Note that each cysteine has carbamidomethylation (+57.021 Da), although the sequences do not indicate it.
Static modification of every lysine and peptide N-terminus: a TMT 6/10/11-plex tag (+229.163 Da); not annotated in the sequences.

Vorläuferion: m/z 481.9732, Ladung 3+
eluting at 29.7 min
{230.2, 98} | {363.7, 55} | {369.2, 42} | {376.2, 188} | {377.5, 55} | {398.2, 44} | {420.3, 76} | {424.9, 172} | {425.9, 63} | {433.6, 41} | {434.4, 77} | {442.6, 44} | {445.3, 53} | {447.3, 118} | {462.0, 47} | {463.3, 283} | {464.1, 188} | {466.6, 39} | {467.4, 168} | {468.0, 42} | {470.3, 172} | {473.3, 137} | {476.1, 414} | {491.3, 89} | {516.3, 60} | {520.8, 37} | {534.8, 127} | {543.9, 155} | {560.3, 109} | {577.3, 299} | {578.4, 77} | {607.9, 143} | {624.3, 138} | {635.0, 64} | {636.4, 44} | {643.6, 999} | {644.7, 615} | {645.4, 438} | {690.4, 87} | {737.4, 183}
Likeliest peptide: TRPGLLNSK
Posterior probability: 0.99
PTMs: only the fixed ones
Molecular formula: C58[13C]8H116N16[15N]2O17
Precursor mass error: +0.2 ppm
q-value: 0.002
From protein: Lon protease homolog 2, peroxisomal (LONP2, Q86WA8)
Species: Homo sapiens
Observed mass: 1442.898 Da
Assigned peaks:
ion	m/z
y1	376.2
b6++	434.4
y2-H2O	445.3
y2	463.3
b2-NH3 or y7-H2O++	470.3
parent-H2O+++	476.1
b7++	491.3
b8++	534.8
y3-NH3	560.3
y3	577.3
y3 M+1	578.4
y4	690.4

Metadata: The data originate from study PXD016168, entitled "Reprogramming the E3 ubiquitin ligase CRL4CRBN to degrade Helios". The sample was obtained from Homo sapiens. The sample: run type: fraction series; strain: Jurkat; material: cells; health: T-cell acute lymphoblastic leukemia cell line; time: 4 hours; tmt channels: vehicle (DMSO) x3, ALV1 1 µM, ALV2 1 µM; fraction: 2. The digest was prepared with trypsin. Setup: Orbitrap Fusion Lumos, CID. Fragment m/z values are accurate only to about 0.5.